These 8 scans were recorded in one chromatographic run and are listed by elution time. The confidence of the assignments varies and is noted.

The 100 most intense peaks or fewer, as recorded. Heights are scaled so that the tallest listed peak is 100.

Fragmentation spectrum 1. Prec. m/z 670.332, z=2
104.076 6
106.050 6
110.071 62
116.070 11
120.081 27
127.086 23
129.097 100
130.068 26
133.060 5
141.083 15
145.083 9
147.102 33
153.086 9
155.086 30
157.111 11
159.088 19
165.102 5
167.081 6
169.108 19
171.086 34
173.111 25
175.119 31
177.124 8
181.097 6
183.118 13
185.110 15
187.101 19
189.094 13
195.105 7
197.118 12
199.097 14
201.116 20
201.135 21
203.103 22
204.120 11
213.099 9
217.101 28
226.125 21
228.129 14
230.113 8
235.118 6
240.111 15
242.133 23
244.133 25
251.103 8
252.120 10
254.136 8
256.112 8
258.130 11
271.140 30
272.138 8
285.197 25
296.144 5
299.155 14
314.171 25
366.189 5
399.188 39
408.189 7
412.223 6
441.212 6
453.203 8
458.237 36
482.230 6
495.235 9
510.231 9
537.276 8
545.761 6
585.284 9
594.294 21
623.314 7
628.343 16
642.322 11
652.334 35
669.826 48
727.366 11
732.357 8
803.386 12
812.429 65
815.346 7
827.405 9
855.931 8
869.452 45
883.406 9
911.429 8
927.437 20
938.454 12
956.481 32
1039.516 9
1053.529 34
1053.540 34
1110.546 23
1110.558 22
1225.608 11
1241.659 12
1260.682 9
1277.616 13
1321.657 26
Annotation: [(812.429, "y8"), (869.452, "y9"), (458.237, "y4"), (1053.529, "y11"), (956.481, "y10"), (175.119, "y1"), (1110.558, "y12"), (628.343, "y6"), (510.231, "b7-H2O"), (230.113, "b3"), (441.212, "y4-NH3")]
Possible peptides:
  GTAGPSGPSGLPGER (confidence 99%)
Chemical formula: C55H90N18O21
Bonds covered: 8 of 14

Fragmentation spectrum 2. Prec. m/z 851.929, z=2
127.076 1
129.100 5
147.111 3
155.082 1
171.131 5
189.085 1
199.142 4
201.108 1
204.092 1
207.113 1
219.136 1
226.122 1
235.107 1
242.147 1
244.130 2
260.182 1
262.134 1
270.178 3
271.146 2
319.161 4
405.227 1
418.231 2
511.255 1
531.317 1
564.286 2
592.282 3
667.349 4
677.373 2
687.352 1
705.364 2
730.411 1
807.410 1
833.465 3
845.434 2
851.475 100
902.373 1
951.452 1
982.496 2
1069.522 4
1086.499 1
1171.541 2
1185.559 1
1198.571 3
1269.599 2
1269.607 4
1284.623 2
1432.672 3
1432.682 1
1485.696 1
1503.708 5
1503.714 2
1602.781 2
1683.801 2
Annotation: [(1503.708, "y14"), (199.142, "b2"), (1069.522, "y10"), (1269.607, "y12"), (319.161, "y3"), (270.178, "b3"), (147.111, "y1"), (1432.672, "y13"), (1198.571, "y11"), (1171.541, "b11"), (1284.623, "b12"), (982.496, "y9"), (418.231, "y4"), (845.434, "y8"), (244.130, "y2-H2O"), (1602.781, "y15"), (1485.696, "y14-H2O"), (730.411, "y7"), (531.317, "y5"), (207.113, "AY-CO internal"), (235.107, "AY internal")]
Possible peptides:
  VVAYAESHDQALVGDK via the M+1 peak (confidence 99%)
Chemical formula: C74H116N20O26
Bonds covered: 13 of 15

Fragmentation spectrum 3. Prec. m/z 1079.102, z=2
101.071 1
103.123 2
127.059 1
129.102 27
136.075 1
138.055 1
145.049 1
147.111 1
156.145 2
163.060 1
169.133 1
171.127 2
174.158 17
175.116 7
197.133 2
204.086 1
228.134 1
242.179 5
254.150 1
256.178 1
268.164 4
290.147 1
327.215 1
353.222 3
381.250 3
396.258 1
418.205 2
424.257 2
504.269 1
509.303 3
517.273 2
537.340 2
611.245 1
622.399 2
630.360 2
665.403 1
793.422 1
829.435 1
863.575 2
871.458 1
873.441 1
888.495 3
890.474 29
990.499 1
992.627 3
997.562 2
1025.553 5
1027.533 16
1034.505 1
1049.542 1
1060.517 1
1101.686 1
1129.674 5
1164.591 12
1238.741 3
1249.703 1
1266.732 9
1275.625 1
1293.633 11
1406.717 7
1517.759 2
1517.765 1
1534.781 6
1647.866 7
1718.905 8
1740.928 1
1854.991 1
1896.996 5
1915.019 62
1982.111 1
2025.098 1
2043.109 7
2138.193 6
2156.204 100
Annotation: [(2156.204, "precursor"), (1915.019, "y16"), (890.474, "y7"), (1027.533, "y8"), (1164.591, "y9"), (1293.633, "y10"), (1266.732, "b11"), (1718.905, "y14"), (2043.109, "y17"), (1406.717, "y11"), (175.116, "y1"), (1647.866, "y13"), (1534.781, "y12"), (1896.996, "y16-H2O"), (1129.674, "b10"), (268.164, "PVA internal"), (381.250, "PVAL internal"), (1238.741, "a11"), (418.205, "y3"), (517.273, "y4"), (1517.759, "y12-NH3"), (863.575, "b8"), (630.360, "y5"), (2025.098, "y17-H2O"), (1101.686, "a10"), (793.422, "y6"), (873.441, "y7-NH3"), (1275.625, "y10-H2O"), (290.147, "y2"), (396.258, "KPVA internal"), (1249.703, "b11-NH3"), (228.134, "VQ internal"), (101.071, "Q immonium"), (136.075, "Y immonium")]
Possible peptides:
  IKPVALQIEHHPYLVQDR via the M+1 peak (confidence 99%)
Chemical formula: C99H158N28O26
Bonds covered: 16 of 17

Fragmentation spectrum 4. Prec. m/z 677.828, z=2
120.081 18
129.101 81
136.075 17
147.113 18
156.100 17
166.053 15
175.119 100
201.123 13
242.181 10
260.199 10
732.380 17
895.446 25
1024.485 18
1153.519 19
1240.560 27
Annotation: [(129.101, "y1-H2O"), (1240.560, "y10"), (895.446, "y7"), (1153.519, "y9"), (147.113, "y1"), (1024.485, "y8"), (732.380, "y6"), (136.075, "Y immonium"), (201.123, "b2"), (260.199, "y2")]
Possible peptides:
  LSEEYDEEVLK via the M+1 peak (confidence 99%)
Chemical formula: C59H92N12O24
Bonds covered: 7 of 10

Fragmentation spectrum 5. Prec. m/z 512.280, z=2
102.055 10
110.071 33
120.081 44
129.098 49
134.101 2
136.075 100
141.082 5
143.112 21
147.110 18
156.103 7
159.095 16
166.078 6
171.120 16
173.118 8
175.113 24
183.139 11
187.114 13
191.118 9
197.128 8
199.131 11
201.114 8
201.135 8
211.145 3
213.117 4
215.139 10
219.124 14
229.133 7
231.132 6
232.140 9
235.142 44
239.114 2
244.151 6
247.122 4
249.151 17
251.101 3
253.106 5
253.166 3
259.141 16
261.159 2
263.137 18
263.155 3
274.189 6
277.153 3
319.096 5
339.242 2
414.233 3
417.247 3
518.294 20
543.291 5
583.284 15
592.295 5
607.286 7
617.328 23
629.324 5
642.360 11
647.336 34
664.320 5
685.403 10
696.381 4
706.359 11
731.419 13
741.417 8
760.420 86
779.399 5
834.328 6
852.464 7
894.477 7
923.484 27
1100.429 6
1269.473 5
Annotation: [(136.075, "Y immonium"), (760.420, "y6"), (235.142, "a2"), (647.336, "y5"), (923.484, "y7"), (518.294, "y4"), (263.137, "b2"), (102.055, "E immonium"), (629.324, "y5-H2O"), (417.247, "y3")]
Possible peptides:
  VYLETLER via the M+1 peak (confidence 99%)
Chemical formula: C46H75N11O15
Bonds covered: 5 of 7

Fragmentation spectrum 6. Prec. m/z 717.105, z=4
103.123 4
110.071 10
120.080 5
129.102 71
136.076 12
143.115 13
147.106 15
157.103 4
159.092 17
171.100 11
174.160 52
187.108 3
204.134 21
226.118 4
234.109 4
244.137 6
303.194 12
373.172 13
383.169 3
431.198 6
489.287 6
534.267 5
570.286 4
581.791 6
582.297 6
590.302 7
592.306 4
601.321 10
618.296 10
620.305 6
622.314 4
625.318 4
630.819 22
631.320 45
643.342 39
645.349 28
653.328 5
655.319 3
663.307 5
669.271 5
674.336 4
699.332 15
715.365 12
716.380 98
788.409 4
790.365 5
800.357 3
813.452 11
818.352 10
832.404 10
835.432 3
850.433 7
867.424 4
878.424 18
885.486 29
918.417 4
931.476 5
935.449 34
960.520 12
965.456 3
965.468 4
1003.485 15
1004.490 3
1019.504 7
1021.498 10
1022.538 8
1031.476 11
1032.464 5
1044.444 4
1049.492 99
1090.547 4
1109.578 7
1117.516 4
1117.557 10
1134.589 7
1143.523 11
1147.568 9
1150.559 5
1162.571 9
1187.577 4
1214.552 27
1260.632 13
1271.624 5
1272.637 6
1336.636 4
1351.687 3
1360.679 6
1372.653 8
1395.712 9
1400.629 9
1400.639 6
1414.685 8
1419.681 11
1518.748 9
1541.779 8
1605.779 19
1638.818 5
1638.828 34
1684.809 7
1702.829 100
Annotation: [(1702.829, "y15"), (1049.492, "b10"), (129.102, "y1-H2O"), (1638.828, "y15-CH4SO"), (935.449, "b9"), (885.486, "y8"), (204.134, "y2"), (1605.779, "y14"), (878.424, "b8"), (159.092, "W immonium"), (136.076, "Y immonium"), (715.365, "b7"), (1031.476, "b10-H2O"), (1419.681, "y12"), (110.071, "H immonium"), (601.321, "b6"), (1021.498, "a10"), (1518.748, "y13"), (1162.571, "b11"), (1541.779, "y14-CH4SO"), (1022.538, "y9"), (1134.589, "a11"), (850.433, "a8"), (1684.809, "y15-H2O"), (1109.578, "y10"), (582.297, "b11++ isotope"), (581.791, "b11++"), (1272.637, "y11"), (489.287, "y4"), (431.198, "b8-NH3++"), (1032.464, "b10-NH3"), (965.468, "y17++"), (918.417, "b9-NH3"), (187.108, "y2-NH3")]
Possible peptides:
  LGHGHVNYGNIPSVM[+15.9949]YSHPEVAWVGK via the M+1 peak (confidence 98%)
Chemical formula: C130H190N36O36S
Bonds covered: 15 of 25

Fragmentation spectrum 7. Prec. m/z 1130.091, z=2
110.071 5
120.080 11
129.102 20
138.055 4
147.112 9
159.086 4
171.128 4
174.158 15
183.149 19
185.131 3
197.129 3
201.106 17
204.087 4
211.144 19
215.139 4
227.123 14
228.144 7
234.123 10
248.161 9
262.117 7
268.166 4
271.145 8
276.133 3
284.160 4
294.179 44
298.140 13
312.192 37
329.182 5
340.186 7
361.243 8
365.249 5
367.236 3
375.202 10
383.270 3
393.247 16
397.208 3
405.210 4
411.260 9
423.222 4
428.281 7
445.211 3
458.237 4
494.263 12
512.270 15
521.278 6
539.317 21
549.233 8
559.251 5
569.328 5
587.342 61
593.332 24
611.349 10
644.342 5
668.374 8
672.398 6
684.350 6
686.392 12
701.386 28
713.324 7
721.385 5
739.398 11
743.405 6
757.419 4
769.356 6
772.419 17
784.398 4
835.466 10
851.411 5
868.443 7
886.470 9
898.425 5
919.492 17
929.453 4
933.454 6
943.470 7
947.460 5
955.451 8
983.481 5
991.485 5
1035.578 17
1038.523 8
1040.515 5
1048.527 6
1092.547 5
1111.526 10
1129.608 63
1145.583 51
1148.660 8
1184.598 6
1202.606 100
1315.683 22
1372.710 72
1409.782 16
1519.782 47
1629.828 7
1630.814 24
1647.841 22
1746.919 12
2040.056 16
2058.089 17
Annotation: [(1202.606, "y11"), (1372.710, "y13"), (587.342, "y5"), (1145.583, "y10"), (1519.782, "y14"), (294.179, "PLT-H2O internal"), (312.192, "PLT internal"), (701.386, "y6"), (593.332, "b6-H2O"), (1630.814, "y15-NH3"), (1647.841, "y15"), (1315.683, "y12"), (539.317, "PLTVQ internal"), (129.102, "y1-H2O"), (183.149, "PL-CO internal"), (211.144, "PL internal"), (919.492, "y8"), (2058.089, "y19"), (772.419, "y7"), (2040.056, "y19-H2O"), (512.270, "b5"), (298.140, "b3"), (494.263, "b5-H2O"), (1746.919, "y16"), (686.392, "PLTVQF internal"), (739.398, "b7"), (120.080, "F immonium"), (611.349, "b6"), (375.202, "VQF internal"), (886.470, "b8"), (147.112, "y1"), (248.161, "y2"), (411.260, "PLTV internal"), (361.243, "y3"), (868.443, "b8-H2O"), (943.470, "b9"), (1629.828, "y15-H2O"), (340.186, "EPL internal"), (1184.598, "y11-H2O"), (684.350, "y6-NH3"), (1048.527, "y9"), (559.251, "PEFAN internal"), (569.328, "y5-H2O"), (721.385, "b7-H2O"), (329.182, "TVQ internal"), (268.166, "LGP internal"), (215.139, "LT internal"), (445.211, "PEFA internal"), (197.129, "LT-H2O internal"), (397.208, "LGPE internal"), (276.133, "QF internal")]
Possible peptides:
  AEPLTVQFGLGPEFANPELTK via the M+1 peak (confidence 99%)
Chemical formula: C104H160N24O32
Bonds covered: 17 of 20

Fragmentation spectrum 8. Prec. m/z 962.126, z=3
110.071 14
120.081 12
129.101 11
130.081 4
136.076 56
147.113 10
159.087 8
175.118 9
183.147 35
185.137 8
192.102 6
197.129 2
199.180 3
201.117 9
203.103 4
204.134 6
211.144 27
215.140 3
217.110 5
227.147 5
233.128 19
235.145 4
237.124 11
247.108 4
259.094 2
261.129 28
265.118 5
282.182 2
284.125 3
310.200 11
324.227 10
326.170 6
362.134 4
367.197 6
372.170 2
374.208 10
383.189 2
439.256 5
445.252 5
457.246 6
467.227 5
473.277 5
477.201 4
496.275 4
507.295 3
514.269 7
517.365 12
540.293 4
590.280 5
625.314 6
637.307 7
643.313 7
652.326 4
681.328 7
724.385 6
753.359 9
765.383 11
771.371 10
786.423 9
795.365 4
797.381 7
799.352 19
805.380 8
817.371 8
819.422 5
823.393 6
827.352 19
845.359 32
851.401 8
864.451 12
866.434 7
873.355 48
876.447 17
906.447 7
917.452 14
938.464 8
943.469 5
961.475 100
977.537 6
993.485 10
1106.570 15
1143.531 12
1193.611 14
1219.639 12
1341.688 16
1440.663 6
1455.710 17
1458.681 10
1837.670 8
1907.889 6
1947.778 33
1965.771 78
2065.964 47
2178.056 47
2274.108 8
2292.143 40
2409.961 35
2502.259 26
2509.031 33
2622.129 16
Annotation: [(136.076, "Y immonium"), (1106.570, "b9"), (110.071, "H immonium"), (120.081, "F immonium"), (1143.531, "y9"), (1219.639, "b10"), (129.101, "y1-H2O"), (993.485, "b8"), (147.113, "y1"), (805.380, "b6"), (643.313, "y5"), (906.447, "b7"), (514.269, "y4"), (367.197, "y3"), (625.314, "y5-H2O"), (204.134, "y2"), (235.145, "a2")]
Possible peptides:
  VYLEHYTSILM[+15.9949]TASLEELEEFYGK via the M+3 peak (confidence 70%)

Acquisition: Cleavage enzyme: trypsin.